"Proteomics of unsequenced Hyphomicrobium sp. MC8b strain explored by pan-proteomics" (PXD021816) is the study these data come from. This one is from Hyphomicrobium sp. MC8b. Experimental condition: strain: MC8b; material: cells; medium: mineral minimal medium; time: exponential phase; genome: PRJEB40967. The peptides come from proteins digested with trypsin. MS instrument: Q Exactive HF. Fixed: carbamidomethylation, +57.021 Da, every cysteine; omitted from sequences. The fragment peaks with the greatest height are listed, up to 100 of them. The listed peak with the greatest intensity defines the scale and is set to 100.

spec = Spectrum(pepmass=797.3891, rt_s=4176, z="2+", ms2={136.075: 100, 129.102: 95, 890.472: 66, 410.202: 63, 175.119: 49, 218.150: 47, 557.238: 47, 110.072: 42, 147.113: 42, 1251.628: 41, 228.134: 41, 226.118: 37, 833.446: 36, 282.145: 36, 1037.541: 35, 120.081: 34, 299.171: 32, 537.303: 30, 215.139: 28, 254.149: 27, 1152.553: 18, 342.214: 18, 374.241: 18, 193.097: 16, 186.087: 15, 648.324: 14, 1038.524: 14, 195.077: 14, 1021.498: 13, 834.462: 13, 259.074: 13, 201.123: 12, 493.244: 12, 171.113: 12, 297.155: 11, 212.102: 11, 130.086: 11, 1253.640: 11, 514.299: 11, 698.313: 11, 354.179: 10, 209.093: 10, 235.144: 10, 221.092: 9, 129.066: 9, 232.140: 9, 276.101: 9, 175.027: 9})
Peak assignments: imm. F (120.081); y1-H2O (129.102); y1-NH3 (130.086); imm. Y (136.075); y1 (147.113); internal-AV (171.113); internal-YG-CO (193.097); y2-NH3 (201.123); y2 (218.150); internal-YG (221.092); internal-GPA (226.118); internal-VQ (228.134); a3 (254.149); internal-QM[+15.9949] (276.101); b3 (282.145); internal-PAQ (297.155); internal-AVQ (299.171); internal-GPAQ (354.179); y4 (374.241); b4 (410.202); b5-CH4SO (493.244); y5 (537.303); b5 (557.238); y8 (833.446); y9 (890.472); y10 (1037.541)
Sequence: [-17.0265]-QAVQM[+15.9949]FGPAQYGVAK - almost certain, 99%
Calculated mass: 1592.7657 Da
Mass error: -1.3 ppm
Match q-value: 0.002
Residues whose order the peaks leave open: Q1-V3, P8-Q10, G12-V13